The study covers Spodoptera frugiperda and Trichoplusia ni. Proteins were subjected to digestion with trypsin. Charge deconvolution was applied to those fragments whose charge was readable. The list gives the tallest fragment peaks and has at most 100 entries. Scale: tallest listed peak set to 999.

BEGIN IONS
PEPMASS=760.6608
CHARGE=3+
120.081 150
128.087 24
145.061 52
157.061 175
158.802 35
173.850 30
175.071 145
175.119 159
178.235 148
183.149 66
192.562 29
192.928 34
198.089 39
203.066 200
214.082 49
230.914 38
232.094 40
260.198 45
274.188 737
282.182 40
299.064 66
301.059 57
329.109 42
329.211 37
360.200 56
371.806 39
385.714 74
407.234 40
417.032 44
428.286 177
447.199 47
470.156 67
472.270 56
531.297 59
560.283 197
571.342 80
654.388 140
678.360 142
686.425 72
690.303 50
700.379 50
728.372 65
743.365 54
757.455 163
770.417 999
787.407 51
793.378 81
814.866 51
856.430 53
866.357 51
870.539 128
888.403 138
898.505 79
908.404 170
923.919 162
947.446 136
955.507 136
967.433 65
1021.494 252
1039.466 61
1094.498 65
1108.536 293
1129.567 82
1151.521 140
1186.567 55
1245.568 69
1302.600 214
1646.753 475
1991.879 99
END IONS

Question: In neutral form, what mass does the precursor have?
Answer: Take the m/z, subtract 1.00728, multiply what remains by 3, and you get 2278.961 Da.

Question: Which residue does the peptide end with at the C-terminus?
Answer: Arginine, symbol R.

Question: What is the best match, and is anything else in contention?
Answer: SDSGSAEGSAEGHSLDDFAADVR
Chance of being right: 99%
Alternatives: -

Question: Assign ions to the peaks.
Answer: 274.188 [y2], 1646.753 [y16], 1108.536 [y10], 1021.494 [y9], 1302.600 [y12], 203.066 [b2], 908.404 [y8], 923.919 [y18^2], 175.119 [y1], 120.081 [F immonium], 175.071 [a2], 678.360 [y6], 888.403 [y17^2], 793.378 [y7], 1245.568 [y11], 967.433 [y19^2], 1039.466 [y21^2], 531.297 [y5], 145.061 [internal SG], 814.866 [y16-18^2], 866.357 [b18-18^2], 214.082 [internal SGS-18], 329.109 [b4-18], 232.094 [internal SGS]

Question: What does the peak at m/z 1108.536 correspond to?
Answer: The peak at m/z 1108.536 is assigned to y10, which represents the last 10 residues (SLDDFAADVR), charge 1+.

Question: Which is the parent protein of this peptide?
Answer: Ral GTPase-activating protein subunit beta isoform X1 (LOC113503577, A0A7E5WMQ0, Trichoplusia ni), residues 720 to 742.

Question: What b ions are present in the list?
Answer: b2.